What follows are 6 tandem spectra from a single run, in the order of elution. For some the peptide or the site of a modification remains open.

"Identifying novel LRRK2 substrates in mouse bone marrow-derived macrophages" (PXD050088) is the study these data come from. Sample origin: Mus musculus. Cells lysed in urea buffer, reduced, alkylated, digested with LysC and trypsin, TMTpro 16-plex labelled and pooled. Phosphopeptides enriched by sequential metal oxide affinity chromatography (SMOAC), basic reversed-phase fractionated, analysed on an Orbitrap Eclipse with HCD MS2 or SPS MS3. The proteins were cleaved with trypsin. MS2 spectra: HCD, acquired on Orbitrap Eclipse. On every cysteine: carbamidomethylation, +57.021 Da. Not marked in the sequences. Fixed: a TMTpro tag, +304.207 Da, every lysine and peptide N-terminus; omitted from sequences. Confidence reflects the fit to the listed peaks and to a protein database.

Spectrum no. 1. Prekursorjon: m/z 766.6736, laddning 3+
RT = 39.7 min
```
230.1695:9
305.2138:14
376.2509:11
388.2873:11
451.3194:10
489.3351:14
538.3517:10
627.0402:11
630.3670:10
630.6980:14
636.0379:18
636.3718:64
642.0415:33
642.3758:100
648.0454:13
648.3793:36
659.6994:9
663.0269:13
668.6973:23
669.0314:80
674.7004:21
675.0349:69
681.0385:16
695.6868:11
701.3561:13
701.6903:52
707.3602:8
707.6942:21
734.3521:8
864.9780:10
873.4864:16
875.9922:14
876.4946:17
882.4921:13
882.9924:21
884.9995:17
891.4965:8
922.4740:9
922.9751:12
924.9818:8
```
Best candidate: ALPRHS[Phospho]RS[Phospho]GS[Phospho]S[Phospho]SK, 0.40
Measured neutral mass: 2296.999 Da
Fragment assignments:
```
230.1695:9 n/a
305.2138:14 whole tag
376.2509:11 b1
388.2873:11 n/a
451.3194:10 y1
489.3351:14 b2
538.3517:10 y2
627.0402:11 n/a
630.3670:10 n/a
630.6980:14 n/a
636.0379:18 n/a
636.3718:64 n/a
642.0415:33 n/a
642.3758:100 n/a
648.0454:13 n/a
648.3793:36 n/a
659.6994:9 n/a
663.0269:13 n/a
668.6973:23 n/a
669.0314:80 n/a
674.7004:21 n/a
675.0349:69 n/a
681.0385:16 n/a
695.6868:11 n/a
701.3561:13 n/a
701.6903:52 n/a
707.3602:8 n/a
707.6942:21 n/a
734.3521:8 n/a
864.9780:10 n/a
873.4864:16 n/a
875.9922:14 n/a
876.4946:17 n/a
882.4921:13 n/a
882.9924:21 n/a
884.9995:17 n/a
891.4965:8 n/a
922.4740:9 n/a
922.9751:12 n/a
924.9818:8 n/a
```

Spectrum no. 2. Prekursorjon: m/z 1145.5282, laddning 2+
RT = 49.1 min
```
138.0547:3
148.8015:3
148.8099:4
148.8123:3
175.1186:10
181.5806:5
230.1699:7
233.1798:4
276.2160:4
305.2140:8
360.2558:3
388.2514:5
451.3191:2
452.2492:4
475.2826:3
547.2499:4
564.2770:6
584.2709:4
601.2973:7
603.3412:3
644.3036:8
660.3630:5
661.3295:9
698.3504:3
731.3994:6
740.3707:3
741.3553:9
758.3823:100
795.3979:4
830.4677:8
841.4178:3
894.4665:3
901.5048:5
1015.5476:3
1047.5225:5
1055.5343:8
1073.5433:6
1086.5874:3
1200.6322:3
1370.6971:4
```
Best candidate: M[Oxidation]SQGAVANANST[Phospho]PPPYER, 0.85
Measured neutral mass: 2289.042 Da
Fragment assignments:
```
138.0547:3 n/a
148.8015:3 n/a
148.8099:4 n/a
148.8123:3 n/a
175.1186:10 y1
181.5806:5 n/a
230.1699:7 n/a
233.1798:4 n/a
276.2160:4 n/a
305.2140:8 whole tag
360.2558:3 n/a
388.2514:5 n/a
451.3191:2 n/a
452.2492:4 b1
475.2826:3 b2-CH4SO
547.2499:4 y4-NH3
564.2770:6 y4
584.2709:4 internal-PPPYE
601.2973:7 n/a
603.3412:3 b3-CH4SO
644.3036:8 y5-NH3
660.3630:5 b4-CH4SO
661.3295:9 y5
698.3504:3 n/a
731.3994:6 b5-CH4SO
740.3707:3 y6-H2O
741.3553:9 y6-NH3
758.3823:100 y6
795.3979:4 b5
830.4677:8 b6-CH4SO
841.4178:3 y7-H3PO4
894.4665:3 b6
901.5048:5 b7-CH4SO
1015.5476:3 b8-CH4SO
1047.5225:5 n/a
1055.5343:8 n/a
1073.5433:6 n/a
1086.5874:3 b9-CH4SO
1200.6322:3 b10-CH4SO
1370.6971:4 n/a
```

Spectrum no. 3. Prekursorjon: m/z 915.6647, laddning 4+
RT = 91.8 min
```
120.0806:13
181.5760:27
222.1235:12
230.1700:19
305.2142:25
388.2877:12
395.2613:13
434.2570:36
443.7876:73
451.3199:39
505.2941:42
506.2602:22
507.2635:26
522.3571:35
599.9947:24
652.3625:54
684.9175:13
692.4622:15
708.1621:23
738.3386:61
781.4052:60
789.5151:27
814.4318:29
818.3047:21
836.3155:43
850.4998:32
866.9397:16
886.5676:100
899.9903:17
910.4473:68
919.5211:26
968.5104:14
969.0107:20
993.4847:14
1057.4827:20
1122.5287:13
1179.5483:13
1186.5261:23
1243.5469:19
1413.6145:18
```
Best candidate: EAFEEM[Oxidation]EGTS[Phospho]PSS[Phospho]PPHSVARS[Phospho]PPGLAK, 0.55; else EAFEEM[Oxidation]EGTSPS[Phospho]S[Phospho]PPHSVARS[Phospho]PPGLAK, 0.10; else EAFEEM[Oxidation]EGTS[Phospho]PS[Phospho]SPPHSVARS[Phospho]PPGLAK, 0.10; else EAFEEM[Oxidation]EGTS[Phospho]PSS[Phospho]PPHS[Phospho]VARSPPGLAK, 0.10
Measured neutral mass: 3658.630 Da
Fragment assignments (top candidate):
```
120.0806:13 immonium F
181.5760:27 n/a
222.1235:12 n/a
230.1700:19 n/a
305.2142:25 whole tag
388.2877:12 n/a
395.2613:13 y5 2+
434.2570:36 b1
443.7876:73 y6 2+
451.3199:39 y1
505.2941:42 b2
506.2602:22 n/a
507.2635:26 n/a
522.3571:35 y2
599.9947:24 y14 3+
652.3625:54 b3
684.9175:13 y11-H3PO4 2+
692.4622:15 y4
708.1621:23 n/a
738.3386:61 n/a
781.4052:60 b4
789.5151:27 y5
814.4318:29 n/a
818.3047:21 n/a
836.3155:43 n/a
850.4998:32 y14-H3PO4 2+
866.9397:16 n/a
886.5676:100 y6
899.9903:17 n/a
910.4473:68 b5
919.5211:26 n/a
968.5104:14 n/a
969.0107:20 n/a
993.4847:14 b6-CH4SO
1057.4827:20 b6
1122.5287:13 b7-CH4SO
1179.5483:13 b8-CH4SO
1186.5261:23 b7
1243.5469:19 b8
1413.6145:18 b10-H3PO4
```

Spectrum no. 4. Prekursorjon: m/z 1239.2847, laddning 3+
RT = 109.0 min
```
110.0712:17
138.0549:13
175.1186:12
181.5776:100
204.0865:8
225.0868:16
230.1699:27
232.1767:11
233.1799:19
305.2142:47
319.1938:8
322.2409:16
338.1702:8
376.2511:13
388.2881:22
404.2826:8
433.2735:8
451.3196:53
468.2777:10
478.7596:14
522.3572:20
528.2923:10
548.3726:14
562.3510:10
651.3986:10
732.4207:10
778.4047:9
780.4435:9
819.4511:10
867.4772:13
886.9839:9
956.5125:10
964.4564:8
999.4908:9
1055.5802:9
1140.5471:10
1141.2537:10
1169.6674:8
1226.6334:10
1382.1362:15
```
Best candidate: ALQDSHVIVEGGSGEGQGSPSLLLSDDET[Phospho]K at M+2, 0.20; else ALQDSHVIVEGGSGEGQGSPSLLLS[Phospho]DDETK at M+2, 0.15; else ALQDSHVIVEGGSGEGQGS[Phospho]PSLLLSDDETK at M+2, 0.15
Measured neutral mass: 3714.832 Da (M+2 peak)
Fragment assignments (top candidate):
```
110.0712:17 immonium H
138.0549:13 n/a
175.1186:12 n/a
181.5776:100 n/a
204.0865:8 n/a
225.0868:16 n/a
230.1699:27 n/a
232.1767:11 n/a
233.1799:19 n/a
305.2142:47 whole tag
319.1938:8 n/a
322.2409:16 n/a
338.1702:8 n/a
376.2511:13 b1
388.2881:22 n/a
404.2826:8 n/a
433.2735:8 n/a
451.3196:53 y1
468.2777:10 n/a
478.7596:14 b6 2+
522.3572:20 n/a
528.2923:10 b7 2+
548.3726:14 n/a
562.3510:10 n/a
651.3986:10 n/a
732.4207:10 b4
778.4047:9 n/a
780.4435:9 n/a
819.4511:10 b5
867.4772:13 n/a
886.9839:9 n/a
956.5125:10 b6
964.4564:8 n/a
999.4908:9 n/a
1055.5802:9 b7
1140.5471:10 b21-NH3 2+
1141.2537:10 n/a
1169.6674:8 n/a
1226.6334:10 n/a
1382.1362:15 n/a
```

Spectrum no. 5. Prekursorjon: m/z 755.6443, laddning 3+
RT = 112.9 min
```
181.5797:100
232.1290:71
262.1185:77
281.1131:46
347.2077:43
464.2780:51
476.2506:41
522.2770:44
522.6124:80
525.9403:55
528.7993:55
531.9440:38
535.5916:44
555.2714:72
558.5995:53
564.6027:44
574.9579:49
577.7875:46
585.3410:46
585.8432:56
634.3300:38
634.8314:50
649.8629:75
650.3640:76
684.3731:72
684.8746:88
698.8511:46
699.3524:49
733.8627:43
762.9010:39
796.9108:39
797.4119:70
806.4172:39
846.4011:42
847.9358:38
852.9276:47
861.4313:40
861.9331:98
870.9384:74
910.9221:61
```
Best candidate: FRIS[Phospho]HELESS[Phospho]S[Phospho]SEVN, 0.20; else FRIS[Phospho]HELESS[Phospho]SS[Phospho]EVN, 0.15; else FRIS[Phospho]HELESSS[Phospho]S[Phospho]EVN, 0.15; else FRIS[Phospho]HELES[Phospho]SS[Phospho]SEVN, 0.10
Measured neutral mass: 2263.911 Da
Fragment assignments (top candidate):
```
181.5797:100 n/a
232.1290:71 y2
262.1185:77 n/a
281.1131:46 n/a
347.2077:43 n/a
464.2780:51 b5-H3PO4 2+
476.2506:41 n/a
522.2770:44 n/a
522.6124:80 n/a
525.9403:55 n/a
528.7993:55 b6-H3PO4 2+
531.9440:38 n/a
535.5916:44 n/a
555.2714:72 n/a
558.5995:53 n/a
564.6027:44 n/a
574.9579:49 n/a
577.7875:46 b6 2+
585.3410:46 b7-H3PO4 2+
585.8432:56 b7-H3PO4 2+ isotope
634.3300:38 b7 2+
634.8314:50 b7 2+ isotope
649.8629:75 b8-H3PO4 2+
650.3640:76 b8-H3PO4 2+ isotope
684.3731:72 n/a
684.8746:88 n/a
698.8511:46 b8 2+
699.3524:49 b8 2+ isotope
733.8627:43 b9-NH3 2+
762.9010:39 n/a
796.9108:39 n/a
797.4119:70 n/a
806.4172:39 n/a
846.4011:42 n/a
847.9358:38 n/a
852.9276:47 n/a
861.4313:40 n/a
861.9331:98 n/a
870.9384:74 n/a
910.9221:61 n/a
```

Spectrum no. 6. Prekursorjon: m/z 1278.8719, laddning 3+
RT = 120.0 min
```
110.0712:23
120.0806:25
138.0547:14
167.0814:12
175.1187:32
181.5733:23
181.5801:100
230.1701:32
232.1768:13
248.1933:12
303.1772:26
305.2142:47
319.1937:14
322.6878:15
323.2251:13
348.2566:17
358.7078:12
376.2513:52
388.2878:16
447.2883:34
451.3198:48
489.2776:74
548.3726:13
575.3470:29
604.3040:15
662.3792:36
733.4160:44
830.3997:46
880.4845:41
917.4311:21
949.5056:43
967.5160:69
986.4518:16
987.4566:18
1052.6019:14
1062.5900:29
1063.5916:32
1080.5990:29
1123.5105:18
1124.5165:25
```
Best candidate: AAQSAFSIPS[Phospho]AGGGGGPYGSQDS[Phospho]VHS[Phospho]SPEDSVGAR, 0.20; else AAQSAFSIPS[Phospho]AGGGGGPYGS[Phospho]QDSVHS[Phospho]SPEDSVGAR, 0.20; else AAQSAFSIPSAGGGGGPYGS[Phospho]QDS[Phospho]VHS[Phospho]SPEDSVGAR, 0.10; else AAQSAFSIPS[Phospho]AGGGGGPY[Phospho]GSQDSVHS[Phospho]SPEDSVGAR, 0.10
Measured neutral mass: 3833.594 Da
Fragment assignments (top candidate):
```
110.0712:23 immonium H
120.0806:25 immonium F
138.0547:14 n/a
167.0814:12 n/a
175.1187:32 y1
181.5733:23 n/a
181.5801:100 n/a
230.1701:32 n/a
232.1768:13 n/a
248.1933:12 n/a
303.1772:26 y3
305.2142:47 whole tag
319.1937:14 n/a
322.6878:15 n/a
323.2251:13 n/a
348.2566:17 a1
358.7078:12 n/a
376.2513:52 b1
388.2878:16 n/a
447.2883:34 b2
451.3198:48 n/a
489.2776:74 y5
548.3726:13 n/a
575.3470:29 b3
604.3040:15 y6
662.3792:36 b4
733.4160:44 b5
830.3997:46 y8
880.4845:41 b6
917.4311:21 y9
949.5056:43 b7-H2O
967.5160:69 b7
986.4518:16 y10-H3PO4
987.4566:18 y10-H3PO4 isotope
1052.6019:14 a8
1062.5900:29 b8-H2O
1063.5916:32 b8-H2O isotope
1080.5990:29 b8
1123.5105:18 y11-H3PO4
1124.5165:25 n/a
```